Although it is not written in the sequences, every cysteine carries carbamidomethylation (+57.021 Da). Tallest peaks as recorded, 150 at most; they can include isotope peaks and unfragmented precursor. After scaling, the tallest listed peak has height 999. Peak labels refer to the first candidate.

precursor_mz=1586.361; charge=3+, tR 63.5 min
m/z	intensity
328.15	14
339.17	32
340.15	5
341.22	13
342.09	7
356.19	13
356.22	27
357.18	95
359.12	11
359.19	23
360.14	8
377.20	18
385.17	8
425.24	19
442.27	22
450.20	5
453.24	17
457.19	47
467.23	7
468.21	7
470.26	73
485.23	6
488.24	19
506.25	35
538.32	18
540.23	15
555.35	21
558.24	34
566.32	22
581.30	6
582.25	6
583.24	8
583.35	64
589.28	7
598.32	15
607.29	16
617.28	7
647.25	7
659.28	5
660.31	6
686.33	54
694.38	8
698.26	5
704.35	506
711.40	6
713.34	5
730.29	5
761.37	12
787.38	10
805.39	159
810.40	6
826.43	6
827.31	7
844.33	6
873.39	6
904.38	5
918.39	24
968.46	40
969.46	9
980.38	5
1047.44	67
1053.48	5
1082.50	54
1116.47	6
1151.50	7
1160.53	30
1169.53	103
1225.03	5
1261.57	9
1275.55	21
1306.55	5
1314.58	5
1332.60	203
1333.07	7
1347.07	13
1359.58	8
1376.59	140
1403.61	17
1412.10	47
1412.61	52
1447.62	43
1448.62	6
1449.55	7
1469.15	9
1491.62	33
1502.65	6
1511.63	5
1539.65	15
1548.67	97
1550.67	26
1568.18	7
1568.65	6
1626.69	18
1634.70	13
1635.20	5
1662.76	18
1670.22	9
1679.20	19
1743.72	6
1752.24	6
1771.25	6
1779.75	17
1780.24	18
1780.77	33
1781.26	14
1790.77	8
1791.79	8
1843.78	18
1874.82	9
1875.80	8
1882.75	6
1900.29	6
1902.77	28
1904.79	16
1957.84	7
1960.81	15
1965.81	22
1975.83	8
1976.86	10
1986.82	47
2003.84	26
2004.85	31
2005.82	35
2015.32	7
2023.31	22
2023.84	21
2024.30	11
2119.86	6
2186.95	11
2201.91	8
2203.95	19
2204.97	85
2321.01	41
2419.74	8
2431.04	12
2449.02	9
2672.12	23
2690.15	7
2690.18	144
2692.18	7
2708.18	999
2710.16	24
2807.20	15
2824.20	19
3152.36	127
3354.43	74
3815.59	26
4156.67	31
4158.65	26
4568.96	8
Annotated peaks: 377.20 y3 | 506.25 y4 | 607.29 y5 | 704.35 y6 | 805.39 y7 | 968.46 y8 | 1082.50 y9 | 1169.53 y10 | 1332.60 y11 | 1447.62 y12 | 1548.67 y13 | 2204.97 y18 | 2708.18 y22 | 1412.10 y23^2 | 3152.36 y26 | 3354.43 y28 | 1779.75 y30^2 | 356.22 b3 | 470.26 b4 | 583.35 b5 | 711.40 b6 | 826.43 b7 | 359.19 y3-H2O | 488.24 y4-H2O | 589.28 y5-H2O | 686.33 y6-H2O | 787.38 y7-H2O | 1314.58 y11-H2O | 2186.95 y18-H2O | 2431.04 y20-NH3 | 2690.18 y22-H2O | 1568.18 y26-NH3^2 | 1771.25 y30-NH3^2 | 1900.29 y32-NH3^2 | 2015.32 y34-NH3^2 | 4156.67 y35-H2O | 453.24 b4-NH3 | 566.32 b5-NH3 | 694.38 b6-NH3 | 1053.48 b9-NH3 | 1539.65 b26-H2O^2 | 442.27 a4 | 555.35 a5 | 328.15 int PTE | 339.17 int IEN-H2O | 356.19 int NLQ | 357.18 int IEN | 359.12 int QDD | 360.14 int TEE | 457.19 int PTEE | 485.23 int ENLQ | 558.24 int PTEET | 660.31 int PYQDR | 969.46 y8 iso1 | 1412.61 y23^2 iso1 | 1448.62 y12 iso1 | 1780.24 y30^2 iso1
Candidate sequences:
* IIENLQDDEEGFSDSEIDPYQDREEEITDYSNYTPTEETK - firm
Modifications: none; Chemical formula: C202H298N48O85; Theoretical neutral mass: 4756.0472 Da; Intensity explained: 72%; Backbone bonds with an ion: 22 of 39; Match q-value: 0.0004; Neutral mass: 4756.061 Da; Stretches of unproven order: I1-E3, D8-E10, G11-F12, S13-D14, S15-I17, P19-D22, R23-I27, E38-K40

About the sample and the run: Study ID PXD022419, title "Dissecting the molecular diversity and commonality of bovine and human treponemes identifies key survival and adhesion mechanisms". The peptides result from digestion with trypsin. What were the spectra measured on? Q Exactive.